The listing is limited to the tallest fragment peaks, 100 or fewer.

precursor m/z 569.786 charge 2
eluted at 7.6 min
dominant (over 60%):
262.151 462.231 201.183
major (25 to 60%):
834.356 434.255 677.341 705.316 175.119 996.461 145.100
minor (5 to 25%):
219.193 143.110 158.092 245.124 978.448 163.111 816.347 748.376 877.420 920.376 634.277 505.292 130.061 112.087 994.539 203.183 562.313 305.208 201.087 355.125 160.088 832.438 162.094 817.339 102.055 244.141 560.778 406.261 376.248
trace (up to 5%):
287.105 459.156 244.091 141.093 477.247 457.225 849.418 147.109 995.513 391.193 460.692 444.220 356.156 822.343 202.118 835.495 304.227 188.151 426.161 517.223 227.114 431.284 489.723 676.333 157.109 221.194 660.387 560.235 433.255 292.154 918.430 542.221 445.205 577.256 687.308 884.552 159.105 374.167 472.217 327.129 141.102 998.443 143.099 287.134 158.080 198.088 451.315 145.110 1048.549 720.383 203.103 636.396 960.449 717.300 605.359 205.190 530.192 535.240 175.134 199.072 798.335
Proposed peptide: [iTRAQ8plex]-EAGDAESR
How sure: very high
Mods: an iTRAQ 8-plex tag on the N-terminus
Monoisotopic mass: 1137.5569 Da
Cleavages seen: 7 of 7
Protein: 14-3-3 protein sigma (SFN, P31947)
Residues: 110-117
Protein's organism: Homo sapiens
Neutral mass: 1137.557 Da
Ion assignments: [(175.119, "y1"), (262.151, "y2"), (391.193, "y3"), (462.231, "y4"), (577.256, "y5"), (634.277, "y6"), (705.316, "y7"), (434.255, "b1"), (505.292, "b2"), (562.313, "b3"), (677.341, "b4"), (748.376, "b5"), (877.420, "b6"), (157.109, "y1-H2O"), (158.092, "y1-NH3"), (244.141, "y2-H2O"), (245.124, "y2-NH3"), (374.167, "y3-NH3"), (444.220, "y4-H2O"), (445.205, "y4-NH3"), (560.235, "y5-NH3"), (687.308, "y7-H2O"), (406.261, "a1"), (720.383, "a5"), (560.778, "precursor-H2O++"), (201.087, "int. AE"), (244.091, "int. AGD"), (102.055, "immonium E"), (112.087, "immonium R-NH3")]

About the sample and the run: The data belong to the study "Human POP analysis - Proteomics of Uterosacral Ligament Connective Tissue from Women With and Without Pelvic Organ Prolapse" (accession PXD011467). The sample originates from Homo sapiens. Recorded for this sample: material: uterosacral ligament connective tissue. Proteins were proteolysed with trypsin. Instrument: Q Exactive.